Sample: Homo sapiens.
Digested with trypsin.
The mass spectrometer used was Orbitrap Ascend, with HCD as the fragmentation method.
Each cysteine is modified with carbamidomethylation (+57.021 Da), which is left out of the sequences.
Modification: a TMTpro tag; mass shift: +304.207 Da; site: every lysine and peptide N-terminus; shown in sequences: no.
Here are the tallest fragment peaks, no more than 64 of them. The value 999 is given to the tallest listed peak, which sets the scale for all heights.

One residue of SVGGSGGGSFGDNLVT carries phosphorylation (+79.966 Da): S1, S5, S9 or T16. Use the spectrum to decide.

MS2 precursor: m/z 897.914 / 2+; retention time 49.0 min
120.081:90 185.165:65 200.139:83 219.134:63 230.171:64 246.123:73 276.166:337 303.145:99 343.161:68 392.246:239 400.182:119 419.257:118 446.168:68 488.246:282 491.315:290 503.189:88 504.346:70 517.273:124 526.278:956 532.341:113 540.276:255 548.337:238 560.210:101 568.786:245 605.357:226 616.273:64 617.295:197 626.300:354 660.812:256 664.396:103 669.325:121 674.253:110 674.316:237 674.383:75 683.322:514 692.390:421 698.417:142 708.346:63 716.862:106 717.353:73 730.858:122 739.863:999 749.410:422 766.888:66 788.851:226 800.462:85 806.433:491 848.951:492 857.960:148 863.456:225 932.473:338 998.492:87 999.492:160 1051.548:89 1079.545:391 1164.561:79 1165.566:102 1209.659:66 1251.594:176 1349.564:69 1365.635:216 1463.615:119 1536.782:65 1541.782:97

The evidence from b(5) at 692.390, b(6) at 749.410 and b(7) at 806.433 fits S9 and not S5. ion(s): y(2) at 219.134, b(12) at 1349.564 and b(13) at 1463.615 | fits: S9 | does not fit: T16. b(5) at 692.390, b(6) at 749.410 and b(7) at 806.433 can be explained by S9 but not by S1. The modified site is S9, giving SVGGSGGGS[+79.9663]FGDNLVT.

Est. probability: 0.99
Assigned peaks: b(7) 806.433, b(6) 749.410, b(5) 692.390, b(10)-H3PO4 1079.545, b(9)-H3PO4 932.473, b(2) 491.315, b(1) 392.246, b(3) 548.337, b(4) 605.357, b(8) 863.456, b(13)-H3PO4 1365.635, b(12)-H3PO4 1251.594, int GDNL 400.182, b(13) 1463.615, a(5) 664.396, immonium F 120.081, b(5)-H2O 674.383, b(12) 1349.564, int DNL 343.161, y(2) 219.134